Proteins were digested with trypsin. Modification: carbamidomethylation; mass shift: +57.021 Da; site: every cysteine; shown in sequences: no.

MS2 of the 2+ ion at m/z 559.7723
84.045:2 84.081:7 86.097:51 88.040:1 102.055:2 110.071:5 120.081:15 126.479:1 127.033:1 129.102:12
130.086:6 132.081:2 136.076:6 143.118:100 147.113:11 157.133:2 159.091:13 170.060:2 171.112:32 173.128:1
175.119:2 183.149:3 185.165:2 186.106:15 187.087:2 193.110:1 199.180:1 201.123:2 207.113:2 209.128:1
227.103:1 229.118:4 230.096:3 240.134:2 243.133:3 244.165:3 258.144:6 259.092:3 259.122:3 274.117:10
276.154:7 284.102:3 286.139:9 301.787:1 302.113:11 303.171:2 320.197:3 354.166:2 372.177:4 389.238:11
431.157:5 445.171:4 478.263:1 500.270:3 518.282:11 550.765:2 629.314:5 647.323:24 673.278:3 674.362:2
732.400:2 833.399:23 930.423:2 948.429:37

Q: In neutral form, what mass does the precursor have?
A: Take the m/z, subtract 1.00728, multiply what remains by 2, and you get 1117.530 Da.

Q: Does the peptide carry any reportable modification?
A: The answer is no.

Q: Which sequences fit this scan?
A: GLDWEELEK - 99%

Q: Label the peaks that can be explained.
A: imm(E-H2O) = 84.045, imm(K-NH3) = 84.081, imm(L/I) = 86.097, imm(D) = 88.040, imm(E) = 102.055, y1-H2O = 129.102, y1-NH3 = 130.086, a2 = 143.118, y1 = 147.113, imm(W) = 159.091, b2 = 171.112, internal LD-CO = 201.123, internal LD = 229.118, internal EL = 243.133, a3 = 258.144, internal EE = 259.092, internal DW-CO = 274.117, y2 = 276.154, b3 = 286.139, internal DW = 302.113, internal EEL-H2O = 354.166, internal EEL = 372.177, y3 = 389.238, internal DWE = 431.157, internal WEE = 445.171, y4-H2O = 500.270, y4 = 518.282, precursor-H2O 2+ = 550.765, y5-H2O = 629.314, y5 = 647.323, y6 = 833.399, y7-H2O = 930.423, y7 = 948.429

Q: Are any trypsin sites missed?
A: None present.

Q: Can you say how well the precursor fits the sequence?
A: Calc. m/z 559.7719, error +0.8 ppm.

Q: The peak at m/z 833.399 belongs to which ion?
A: At m/z 833.399 the ion is y6, which denotes the last 6 residues (WEELEK), charge 1+.